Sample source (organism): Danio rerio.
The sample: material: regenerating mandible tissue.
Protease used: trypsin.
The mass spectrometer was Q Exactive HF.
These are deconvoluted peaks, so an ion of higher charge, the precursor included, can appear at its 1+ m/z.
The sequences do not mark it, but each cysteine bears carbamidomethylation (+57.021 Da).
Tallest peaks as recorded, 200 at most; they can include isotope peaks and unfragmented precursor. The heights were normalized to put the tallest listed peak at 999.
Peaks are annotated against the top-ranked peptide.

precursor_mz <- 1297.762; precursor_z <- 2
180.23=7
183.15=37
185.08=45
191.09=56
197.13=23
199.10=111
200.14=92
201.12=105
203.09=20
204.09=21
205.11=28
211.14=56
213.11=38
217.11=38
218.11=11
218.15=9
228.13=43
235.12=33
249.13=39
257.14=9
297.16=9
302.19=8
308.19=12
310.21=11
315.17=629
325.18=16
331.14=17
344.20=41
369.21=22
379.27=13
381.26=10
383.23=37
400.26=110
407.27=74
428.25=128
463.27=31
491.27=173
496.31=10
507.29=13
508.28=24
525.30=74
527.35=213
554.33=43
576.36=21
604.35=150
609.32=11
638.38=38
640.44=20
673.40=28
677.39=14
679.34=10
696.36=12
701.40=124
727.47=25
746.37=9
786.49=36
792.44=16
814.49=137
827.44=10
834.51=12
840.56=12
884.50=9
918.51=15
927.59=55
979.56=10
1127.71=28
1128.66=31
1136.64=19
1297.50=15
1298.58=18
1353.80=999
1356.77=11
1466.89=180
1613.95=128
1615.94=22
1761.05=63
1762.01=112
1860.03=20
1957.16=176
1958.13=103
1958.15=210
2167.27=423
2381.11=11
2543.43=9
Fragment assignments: y2+ +AK at 218.15; y5+ +PLV at 527.35; y6+ +L at 640.44; y7+ +S at 727.47; y8+ +L at 840.56; y9+ +S at 927.59; y11+ +SL at 1127.71; y13+ +PE at 1353.80; y14+ +I at 1466.89; y15+ +F at 1613.95; y18+ +PVF at 1957.16; y20+ +PL at 2167.27; b2+ +SI at 201.12; b3+ +N at 315.17; b4+ +I at 428.25; b5+ +P at 525.30; b6+ +L at 638.38; b8+ +PV at 834.51; b10+ +FF at 1128.66; y2-H2O+ at 200.14; b3-H2O+ at 297.16; b5-H2O+ at 507.29; b5-NH3+ at 508.28; a4+ at 400.26; int IP-CO at 183.15; int PV at 197.13; int IP at 211.14; int IN at 228.13; int LPV at 310.21; int NIP at 325.18; int PVF at 344.20; int PLPV at 407.27; int PVFF at 491.27; int PLPVF at 554.33; int PVFFI at 604.35; int PLPVFF at 701.40; y18+ iso1 at 1958.15
Sequence: SINIPLPVFFIPESLSLSLPLVAK
ID confidence: 0.99
Formula: C126H204N26O32
Intensity explained: 77%
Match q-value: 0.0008
Organism: Danio rerio
Neutral mass: 2593.509 Da
Stretches of unproven order: S1-I2, P7-V8, P12-E13, S14-L15, P20-V22, A23-K24